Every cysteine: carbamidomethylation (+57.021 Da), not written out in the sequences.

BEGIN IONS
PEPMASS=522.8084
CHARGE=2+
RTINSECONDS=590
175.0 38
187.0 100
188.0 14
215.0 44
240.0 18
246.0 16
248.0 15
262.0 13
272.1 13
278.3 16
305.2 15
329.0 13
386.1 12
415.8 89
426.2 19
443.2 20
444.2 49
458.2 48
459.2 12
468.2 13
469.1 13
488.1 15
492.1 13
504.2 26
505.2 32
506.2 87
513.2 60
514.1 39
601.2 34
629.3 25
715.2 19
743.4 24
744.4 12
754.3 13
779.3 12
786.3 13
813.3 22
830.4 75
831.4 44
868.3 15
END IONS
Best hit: TLSNGKPVTK
Confidence: firm
Other contenders: -
Modifications: none | Calculated monoisotopic mass: 1043.5975 Da | Backbone bonds with an ion: 5 of 9 | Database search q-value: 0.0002 | Protein: Malate synthase A (aceB, P08997) | Organism: Escherichia coli | Neutral mass: 1043.602 Da
Annotated peaks:
- 187.0: a(2)
- 215.0: b(2)
- 248.0: y(2)
- 329.0: y(3)-H2O
- 415.8: y(8)^2
- 426.2: y(4)-H2O
- 444.2: y(4)
- 601.2: b(6)
- 629.3: y(6)
- 743.4: y(7)
- 744.4: y(7) iso1
- 779.3: b(8)-H2O
- 813.3: y(8)-NH3
- 830.4: y(8)
- 831.4: y(8) iso1

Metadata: Source organism: Escherichia coli. The study compares the proteome of Escherichia coli in exponential growth in LB with cells that were suddenly shifted to carbon-free M9 salts for 4 hours. Each condition has two biological replicates, analysed label-free. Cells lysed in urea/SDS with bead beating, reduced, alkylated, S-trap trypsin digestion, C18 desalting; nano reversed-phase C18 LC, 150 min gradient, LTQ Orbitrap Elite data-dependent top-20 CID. The proteins were cleaved with trypsin. Run on LTQ Orbitrap Elite, fragmented with CID. The fragment scans are low resolution (about ±0.5 m/z).